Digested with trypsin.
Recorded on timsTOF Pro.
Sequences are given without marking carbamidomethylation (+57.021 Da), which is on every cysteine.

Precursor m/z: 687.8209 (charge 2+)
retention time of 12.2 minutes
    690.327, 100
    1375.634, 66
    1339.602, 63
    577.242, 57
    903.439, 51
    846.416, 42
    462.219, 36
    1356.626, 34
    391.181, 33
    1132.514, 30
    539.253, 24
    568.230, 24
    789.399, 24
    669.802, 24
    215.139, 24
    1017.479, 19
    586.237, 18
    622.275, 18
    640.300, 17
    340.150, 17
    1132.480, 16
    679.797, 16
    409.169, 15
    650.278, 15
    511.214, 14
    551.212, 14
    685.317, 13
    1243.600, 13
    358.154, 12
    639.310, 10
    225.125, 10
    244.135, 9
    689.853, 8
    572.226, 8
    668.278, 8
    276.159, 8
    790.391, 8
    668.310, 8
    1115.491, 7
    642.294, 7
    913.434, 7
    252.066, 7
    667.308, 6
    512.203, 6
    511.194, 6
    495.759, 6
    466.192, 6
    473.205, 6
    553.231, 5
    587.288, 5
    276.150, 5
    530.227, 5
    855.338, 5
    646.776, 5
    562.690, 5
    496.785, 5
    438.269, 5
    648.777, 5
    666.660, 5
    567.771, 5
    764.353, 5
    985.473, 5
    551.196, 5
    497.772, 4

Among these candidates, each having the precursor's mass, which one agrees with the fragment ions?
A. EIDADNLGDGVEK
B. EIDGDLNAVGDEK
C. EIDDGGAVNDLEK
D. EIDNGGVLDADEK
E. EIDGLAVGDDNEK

EIDNGGVLDADEK, listed as D.

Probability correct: 99%
What each peak is: a2 = 215.14 | b2-H2O = 225.13 | y2 = 276.16 | b3-H2O = 340.15 | b3 = 358.15 | y3 = 391.18 | y4 = 462.22 | b5-H2O = 511.21 | b5-NH3 = 512.20 | b6-H2O = 568.23 | y5 = 577.24 | b6 = 586.24 | b7-H2O = 667.31 | b7-NH3 = 668.28 | b7 = 685.32 | y6 = 690.33 | y7 = 789.40 | y8 = 846.42 | y9 = 903.44 | b9 = 913.43 | y10 = 1017.48 | y11-NH3 = 1115.49 | y11 = 1132.51